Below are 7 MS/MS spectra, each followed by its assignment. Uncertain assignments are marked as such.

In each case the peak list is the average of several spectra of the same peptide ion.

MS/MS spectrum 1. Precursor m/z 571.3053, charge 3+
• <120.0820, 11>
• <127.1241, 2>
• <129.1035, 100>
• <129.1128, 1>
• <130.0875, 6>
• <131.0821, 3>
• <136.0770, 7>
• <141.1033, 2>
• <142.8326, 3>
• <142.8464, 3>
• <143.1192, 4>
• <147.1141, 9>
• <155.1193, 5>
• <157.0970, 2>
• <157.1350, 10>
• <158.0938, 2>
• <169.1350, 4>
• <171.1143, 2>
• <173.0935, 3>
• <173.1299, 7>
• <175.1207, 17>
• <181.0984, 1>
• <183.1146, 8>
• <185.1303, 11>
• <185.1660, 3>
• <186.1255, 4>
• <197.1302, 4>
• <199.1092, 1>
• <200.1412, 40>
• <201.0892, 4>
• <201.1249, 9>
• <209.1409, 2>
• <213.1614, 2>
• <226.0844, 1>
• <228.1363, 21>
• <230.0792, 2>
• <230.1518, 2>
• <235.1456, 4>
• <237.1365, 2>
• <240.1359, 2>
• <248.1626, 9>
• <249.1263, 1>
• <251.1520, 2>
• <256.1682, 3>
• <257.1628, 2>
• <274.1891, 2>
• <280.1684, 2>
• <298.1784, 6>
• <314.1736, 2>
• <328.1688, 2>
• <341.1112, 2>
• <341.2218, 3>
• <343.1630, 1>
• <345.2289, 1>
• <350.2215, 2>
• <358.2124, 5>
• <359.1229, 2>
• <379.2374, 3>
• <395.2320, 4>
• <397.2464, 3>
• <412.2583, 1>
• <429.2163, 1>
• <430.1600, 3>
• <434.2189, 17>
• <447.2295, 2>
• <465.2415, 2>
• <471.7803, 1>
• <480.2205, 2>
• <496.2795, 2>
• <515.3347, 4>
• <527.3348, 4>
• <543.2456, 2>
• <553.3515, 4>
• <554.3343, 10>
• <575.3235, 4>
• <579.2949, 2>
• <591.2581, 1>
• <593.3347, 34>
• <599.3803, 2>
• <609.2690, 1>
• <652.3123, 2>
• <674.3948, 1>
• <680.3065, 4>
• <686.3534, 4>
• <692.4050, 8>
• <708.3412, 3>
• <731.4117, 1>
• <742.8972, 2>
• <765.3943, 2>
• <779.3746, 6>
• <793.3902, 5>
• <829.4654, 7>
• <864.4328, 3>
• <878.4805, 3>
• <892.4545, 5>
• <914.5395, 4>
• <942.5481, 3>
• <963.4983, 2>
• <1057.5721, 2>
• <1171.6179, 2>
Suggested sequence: (+57.02)-VALAENDLHVPTFTK (confidence 99%)
PTMs: carbamidomethylation on the N-terminus | Molecular formula: C77H122N20O24 | Theoretical neutral mass: 1710.8941 Da | Taxon: Escherichia coli
Annotated peaks:
imm F 120.0820
a1 129.1035
y1-NH3 130.0875
y1 147.1141
b1 157.0970
internal AL-CO 157.1350
internal VP-CO 169.1350
internal PT-CO 171.1143
internal AE-CO 173.0935
internal PT-H2O 181.0984
internal AL 185.1303
internal VP 197.1302
internal PT 199.1092
a2 200.1412
internal AE 201.0892
internal HV-CO 209.1409
b2 228.1363
internal ND 230.0792
y2-H2O 230.1518
internal HV 237.1365
y2 248.1626
internal TF 249.1263
internal LH 251.1520
internal ALA 256.1682
internal VPT-H2O 280.1684
internal VPT 298.1784
internal LAE 314.1736
internal END-H2O 341.1112
b3 341.2218
internal NDL 343.1630
internal LHV 350.2215
internal END 359.1229
y3 395.2320
b4 412.2583
internal AEND 430.1600
internal PTFT 447.2295
y8^2+ 471.7803
internal NDLH 480.2205
y4 496.2795
y5-H2O 575.3235
y5 593.3347
y6-H2O 674.3948
y12^2+ 686.3534
y6 692.4050
y13^2+ 742.8972
y7 829.4654
y8 942.5481
y9 1057.5721
y10 1171.6179

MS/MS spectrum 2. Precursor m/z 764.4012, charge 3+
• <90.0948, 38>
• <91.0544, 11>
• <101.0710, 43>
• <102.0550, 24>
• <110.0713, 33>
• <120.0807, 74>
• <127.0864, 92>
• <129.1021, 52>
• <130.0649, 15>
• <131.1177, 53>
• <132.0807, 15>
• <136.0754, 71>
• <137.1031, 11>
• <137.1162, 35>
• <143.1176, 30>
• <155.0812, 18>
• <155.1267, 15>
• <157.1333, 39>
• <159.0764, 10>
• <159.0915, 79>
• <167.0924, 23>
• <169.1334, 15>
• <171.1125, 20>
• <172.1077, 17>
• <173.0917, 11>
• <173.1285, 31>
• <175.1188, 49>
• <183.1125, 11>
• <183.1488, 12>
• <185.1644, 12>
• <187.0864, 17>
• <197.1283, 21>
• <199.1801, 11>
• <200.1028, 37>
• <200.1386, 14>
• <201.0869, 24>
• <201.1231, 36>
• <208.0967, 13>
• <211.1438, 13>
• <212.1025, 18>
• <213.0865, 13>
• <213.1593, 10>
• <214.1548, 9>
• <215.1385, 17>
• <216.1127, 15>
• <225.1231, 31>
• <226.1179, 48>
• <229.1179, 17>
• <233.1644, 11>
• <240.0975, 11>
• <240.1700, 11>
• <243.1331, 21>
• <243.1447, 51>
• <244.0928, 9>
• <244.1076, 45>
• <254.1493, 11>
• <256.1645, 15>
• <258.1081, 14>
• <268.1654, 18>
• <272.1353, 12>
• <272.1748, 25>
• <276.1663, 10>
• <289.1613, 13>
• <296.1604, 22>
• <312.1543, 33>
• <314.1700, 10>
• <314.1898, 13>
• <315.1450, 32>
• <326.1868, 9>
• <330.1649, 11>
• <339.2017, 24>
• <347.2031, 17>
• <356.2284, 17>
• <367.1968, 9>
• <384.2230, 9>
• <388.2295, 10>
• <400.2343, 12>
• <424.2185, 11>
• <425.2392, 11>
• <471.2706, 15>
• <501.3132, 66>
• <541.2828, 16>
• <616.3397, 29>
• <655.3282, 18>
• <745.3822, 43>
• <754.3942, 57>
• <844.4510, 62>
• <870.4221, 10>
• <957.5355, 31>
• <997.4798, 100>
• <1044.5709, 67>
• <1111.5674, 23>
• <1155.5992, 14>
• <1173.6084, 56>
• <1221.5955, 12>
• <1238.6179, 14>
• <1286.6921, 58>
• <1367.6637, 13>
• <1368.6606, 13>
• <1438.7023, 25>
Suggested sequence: IQALAGWIAEQIGADVNH(+57.02)ATR (confidence 98%)
PTMs: carbamidomethylation on H18 | Molecular formula: C100H159N31O31 | Theoretical neutral mass: 2290.1818 Da | Taxon: Escherichia coli
Annotated peaks:
imm Q 101.0710
imm E 102.0550
imm H 110.0713
imm W 159.0915
y1 175.1188
a2 214.1548
b2-NH3 225.1231
y2 276.1663
b3-NH3 296.1604
y3 347.2031
y4 541.2828
y5 655.3282
y6 754.3942
y9 997.4798
y11-NH3 1221.5955
y11 1238.6179
y12 1367.6637
y12 iso1 1368.6606
y13 1438.7023

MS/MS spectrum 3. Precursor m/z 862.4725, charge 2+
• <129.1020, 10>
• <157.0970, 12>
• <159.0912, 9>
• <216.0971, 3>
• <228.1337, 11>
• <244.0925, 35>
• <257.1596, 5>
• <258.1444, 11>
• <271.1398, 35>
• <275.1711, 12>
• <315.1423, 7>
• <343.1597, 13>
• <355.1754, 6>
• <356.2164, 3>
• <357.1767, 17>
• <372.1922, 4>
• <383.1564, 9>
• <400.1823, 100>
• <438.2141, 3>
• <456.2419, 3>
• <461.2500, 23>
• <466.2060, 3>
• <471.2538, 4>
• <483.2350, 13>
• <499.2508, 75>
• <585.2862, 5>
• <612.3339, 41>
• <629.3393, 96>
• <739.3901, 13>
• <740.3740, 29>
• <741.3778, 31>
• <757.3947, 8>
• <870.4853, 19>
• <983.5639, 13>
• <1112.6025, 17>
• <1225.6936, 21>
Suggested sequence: (+43.01)-LNEVIELLQPAWQK (confidence 99%)
PTMs: carbamylation on the N-terminus | Molecular formula: C79H126N20O23 | Theoretical neutral mass: 1722.9305 Da | Taxon: Escherichia coli
Annotated peaks:
a1 129.1020
b1 157.0970
imm W 159.0912
internal NE-CO 216.0971
internal NE 244.0925
y2-H2O 257.1596
y2-NH3 258.1444
b2 271.1398
y2 275.1711
internal WQ 315.1423
internal NEV 343.1597
internal PAW 355.1754
internal IEL 356.2164
b3-NH3 383.1564
b3 400.1823
internal NEVI 456.2419
y3 461.2500
a4 471.2538
internal QPAW 483.2350
b4 499.2508
b5 612.3339
y5 629.3393
y6-NH3 740.3740
b6 741.3778
y6 757.3947
y7 870.4853
y8 983.5639
y9 1112.6025
y10 1225.6936

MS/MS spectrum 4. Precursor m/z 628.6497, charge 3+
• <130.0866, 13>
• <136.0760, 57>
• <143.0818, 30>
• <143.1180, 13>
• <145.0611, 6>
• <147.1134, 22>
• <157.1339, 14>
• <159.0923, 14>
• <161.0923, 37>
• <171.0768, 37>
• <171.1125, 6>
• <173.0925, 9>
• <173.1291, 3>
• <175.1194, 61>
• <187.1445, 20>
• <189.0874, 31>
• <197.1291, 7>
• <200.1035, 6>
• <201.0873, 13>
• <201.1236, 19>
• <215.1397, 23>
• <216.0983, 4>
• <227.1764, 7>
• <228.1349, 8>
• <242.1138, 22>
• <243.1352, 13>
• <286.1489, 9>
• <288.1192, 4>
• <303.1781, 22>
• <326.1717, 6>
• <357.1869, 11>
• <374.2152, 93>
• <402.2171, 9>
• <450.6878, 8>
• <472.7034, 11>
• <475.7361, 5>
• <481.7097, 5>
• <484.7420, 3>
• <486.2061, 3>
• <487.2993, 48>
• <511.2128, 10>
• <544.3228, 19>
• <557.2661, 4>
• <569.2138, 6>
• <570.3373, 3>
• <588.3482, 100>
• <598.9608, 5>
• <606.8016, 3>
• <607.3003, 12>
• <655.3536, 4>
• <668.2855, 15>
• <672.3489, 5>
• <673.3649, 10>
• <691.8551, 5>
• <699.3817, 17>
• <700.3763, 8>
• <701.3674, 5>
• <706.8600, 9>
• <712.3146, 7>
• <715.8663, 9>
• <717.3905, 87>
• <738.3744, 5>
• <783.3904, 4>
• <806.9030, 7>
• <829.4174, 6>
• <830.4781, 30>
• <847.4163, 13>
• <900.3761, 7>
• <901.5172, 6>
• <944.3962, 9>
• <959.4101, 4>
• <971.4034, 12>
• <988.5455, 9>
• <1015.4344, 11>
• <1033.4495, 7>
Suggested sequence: STAESIVY(+44.99)SALETLAQR (confidence 99%)
PTMs: nitration on Y8 | Molecular formula: C79H130N22O31 | Theoretical neutral mass: 1882.9272 Da | Taxon: Escherichia coli
Annotated peaks:
imm Y 136.0760
a2 161.0923
b2-H2O 171.0768
internal TA 173.0925
internal SI-CO 173.1291
y1 175.1194
internal TL-CO 187.1445
b2 189.0874
internal TL-H2O 197.1291
internal AQ 200.1035
internal AE 201.0873
internal SI 201.1236
internal TL 215.1397
b3-H2O 242.1138
internal LE 243.1352
y2-NH3 286.1489
internal AES 288.1192
y2 303.1781
y3-NH3 357.1869
y3 374.2152
y4 487.2993
y5-H2O 570.3373
y5 588.3482
y6-H2O 699.3817
y6-H2O iso1 700.3763
y6 717.3905
y7 830.4781
y8 901.5172
y9 988.5455

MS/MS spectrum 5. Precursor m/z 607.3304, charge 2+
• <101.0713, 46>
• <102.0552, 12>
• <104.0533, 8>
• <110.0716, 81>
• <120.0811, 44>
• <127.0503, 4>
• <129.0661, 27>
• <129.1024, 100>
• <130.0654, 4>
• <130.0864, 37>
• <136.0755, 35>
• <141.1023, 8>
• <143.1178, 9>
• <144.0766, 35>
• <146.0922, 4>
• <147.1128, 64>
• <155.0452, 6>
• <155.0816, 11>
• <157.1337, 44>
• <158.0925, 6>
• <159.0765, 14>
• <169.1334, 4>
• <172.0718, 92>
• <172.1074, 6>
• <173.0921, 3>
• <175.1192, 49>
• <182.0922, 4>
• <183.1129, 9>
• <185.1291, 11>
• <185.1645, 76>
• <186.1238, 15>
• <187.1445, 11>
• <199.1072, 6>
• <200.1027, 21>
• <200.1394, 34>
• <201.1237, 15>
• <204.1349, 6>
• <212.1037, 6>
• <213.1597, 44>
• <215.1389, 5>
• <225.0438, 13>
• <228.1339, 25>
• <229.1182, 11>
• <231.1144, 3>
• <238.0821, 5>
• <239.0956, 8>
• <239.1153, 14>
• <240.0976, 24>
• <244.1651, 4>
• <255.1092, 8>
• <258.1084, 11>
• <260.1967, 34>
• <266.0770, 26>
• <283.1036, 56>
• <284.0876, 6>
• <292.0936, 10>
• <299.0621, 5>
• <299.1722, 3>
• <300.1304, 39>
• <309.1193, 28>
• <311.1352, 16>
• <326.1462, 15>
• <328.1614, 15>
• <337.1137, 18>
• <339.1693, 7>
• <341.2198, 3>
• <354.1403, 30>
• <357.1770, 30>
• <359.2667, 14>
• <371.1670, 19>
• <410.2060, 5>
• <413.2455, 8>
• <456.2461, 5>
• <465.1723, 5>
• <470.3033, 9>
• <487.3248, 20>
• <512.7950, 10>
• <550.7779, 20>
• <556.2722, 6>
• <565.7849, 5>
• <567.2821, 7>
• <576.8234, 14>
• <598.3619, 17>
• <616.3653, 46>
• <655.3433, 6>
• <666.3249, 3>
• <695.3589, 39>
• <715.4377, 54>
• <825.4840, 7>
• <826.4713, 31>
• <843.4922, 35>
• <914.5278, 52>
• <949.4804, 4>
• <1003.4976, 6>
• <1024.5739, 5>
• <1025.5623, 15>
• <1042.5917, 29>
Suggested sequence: (+43.01)-QQAQVEQVLK (confidence 99%)
PTMs: carbamylation on the N-terminus | Molecular formula: C51H88N16O18 | Theoretical neutral mass: 1212.6463 Da | Taxon: Escherichia coli
Annotated peaks:
imm Q 101.0713
imm E 102.0552
y1-H2O 129.1024
y1-NH3 130.0864
a1 144.0766
y1 147.1128
b1 172.0718
y2 260.1967
b2-NH3 283.1036
internal AQV 299.1722
b2 300.1304
internal QAQ 328.1614
internal QVE-H2O 339.1693
internal QVL 341.2198
b3-NH3 354.1403
internal QVE 357.1770
y3 359.2667
b3 371.1670
y7-H2O^2+ 413.2455
internal VEQV 456.2461
y4-NH3 470.3033
y4 487.3248
y9-H2O^2+ 512.7950
y5-H2O 598.3619
y5 616.3653
y6 715.4377
y7-H2O 825.4840
y7-NH3 826.4713
y7 843.4922
y8 914.5278
y9-H2O 1024.5739
y9-NH3 1025.5623
y9 1042.5917

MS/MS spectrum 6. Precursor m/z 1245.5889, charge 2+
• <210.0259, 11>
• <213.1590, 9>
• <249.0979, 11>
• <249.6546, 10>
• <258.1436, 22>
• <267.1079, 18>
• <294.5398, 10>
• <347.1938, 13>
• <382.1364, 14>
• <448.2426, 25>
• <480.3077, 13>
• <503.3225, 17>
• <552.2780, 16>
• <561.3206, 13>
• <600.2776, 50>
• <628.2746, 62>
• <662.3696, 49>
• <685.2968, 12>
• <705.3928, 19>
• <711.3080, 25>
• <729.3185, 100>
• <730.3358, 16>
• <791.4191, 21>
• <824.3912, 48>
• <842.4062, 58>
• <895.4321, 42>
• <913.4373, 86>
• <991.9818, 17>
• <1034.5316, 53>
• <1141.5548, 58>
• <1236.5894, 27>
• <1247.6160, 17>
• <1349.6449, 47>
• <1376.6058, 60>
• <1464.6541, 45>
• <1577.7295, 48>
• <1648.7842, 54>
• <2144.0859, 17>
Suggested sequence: FVDEHTLALDCPDGSVETLTAEK (confidence 99%)
PTMs: none | Molecular formula: C107H168N26O40S | Theoretical neutral mass: 2489.1632 Da | Taxon: Escherichia coli
Annotated peaks:
internal EH-H2O 249.0979
y2-H2O 258.1436
internal EH 267.1079
y3 347.1938
internal DEH 382.1364
y4 448.2426
y5 561.3206
a5 600.2776
b5 628.2746
y6 662.3696
b6-H2O 711.3080
b6 729.3185
y7 791.4191
b7-H2O 824.3912
b7 842.4062
b8-H2O 895.4321
b8 913.4373
y19-NH3^2+ 991.9818
y10 1034.5316
b10 1141.5548
precursor-H2O^2+ 1236.5894
y13 1349.6449
y14 1464.6541
y15 1577.7295
y16 1648.7842

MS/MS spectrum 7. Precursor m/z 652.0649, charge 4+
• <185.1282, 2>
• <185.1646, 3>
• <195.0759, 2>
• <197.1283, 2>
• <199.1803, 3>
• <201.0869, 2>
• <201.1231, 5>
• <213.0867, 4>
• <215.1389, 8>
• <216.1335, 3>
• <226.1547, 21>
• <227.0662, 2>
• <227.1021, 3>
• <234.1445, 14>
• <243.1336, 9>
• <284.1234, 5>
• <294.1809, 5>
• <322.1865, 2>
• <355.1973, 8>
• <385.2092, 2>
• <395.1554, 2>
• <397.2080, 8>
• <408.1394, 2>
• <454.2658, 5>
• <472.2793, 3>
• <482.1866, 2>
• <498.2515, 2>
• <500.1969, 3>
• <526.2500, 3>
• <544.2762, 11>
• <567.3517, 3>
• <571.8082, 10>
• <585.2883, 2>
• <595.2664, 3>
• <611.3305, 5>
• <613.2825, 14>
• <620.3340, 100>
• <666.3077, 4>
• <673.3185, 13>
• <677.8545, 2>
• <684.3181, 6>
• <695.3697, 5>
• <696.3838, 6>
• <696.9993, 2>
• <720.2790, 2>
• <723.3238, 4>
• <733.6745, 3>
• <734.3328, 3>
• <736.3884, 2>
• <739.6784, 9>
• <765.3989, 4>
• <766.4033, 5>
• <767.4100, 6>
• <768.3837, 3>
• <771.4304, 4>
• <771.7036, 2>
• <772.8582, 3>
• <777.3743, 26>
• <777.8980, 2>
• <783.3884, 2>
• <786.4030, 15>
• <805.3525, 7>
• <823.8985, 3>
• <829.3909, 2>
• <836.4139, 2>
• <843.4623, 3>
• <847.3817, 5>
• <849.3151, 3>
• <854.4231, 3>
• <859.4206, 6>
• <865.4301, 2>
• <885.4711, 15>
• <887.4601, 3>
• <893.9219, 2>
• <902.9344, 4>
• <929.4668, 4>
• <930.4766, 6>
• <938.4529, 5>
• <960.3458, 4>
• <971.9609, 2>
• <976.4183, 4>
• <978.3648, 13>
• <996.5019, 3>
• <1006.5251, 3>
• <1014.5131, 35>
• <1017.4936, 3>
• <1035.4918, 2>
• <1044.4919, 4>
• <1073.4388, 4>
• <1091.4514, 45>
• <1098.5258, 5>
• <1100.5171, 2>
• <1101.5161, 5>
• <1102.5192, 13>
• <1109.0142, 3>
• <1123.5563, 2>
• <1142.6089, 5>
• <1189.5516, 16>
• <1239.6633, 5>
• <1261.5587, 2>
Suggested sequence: (+57.02)-GLIEEMASAYEDPKEVIEFYSK (confidence 50%) / GLIEEM(+57.02)ASAYEDPKEVIEFYSK (confidence 40%)
The doubt is over which residue is modified.
Taxon: Escherichia coli
Annotated peaks, assuming the first:
internal DP 213.0867
internal IE-CO 215.1389
y2-H2O 216.1335
internal PK 226.1547
y2 234.1445
internal IE 243.1336
internal PKE 355.1973
y3 397.2080
internal YED 408.1394
internal PKEV 454.2658
y4 544.2762
internal PKEVI 567.3517
y9^2+ 571.8082
y10-H2O^2+ 611.3305
y10^2+ 620.3340
y5 673.3185
y11^2+ 677.8545
internal PKEVIE 696.3838
y6 786.4030
y13^2+ 823.8985
y14^2+ 859.4206
y7 885.4711
y15-H2O^2+ 893.9219
y15^2+ 902.9344
y16^2+ 938.4529
y8-H2O 996.5019
y8 1014.5131
y9 1142.6089
y20^2+ 1189.5516
y10 1239.6633

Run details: The sample analysed here came from Escherichia coli. Fragmented by HCD.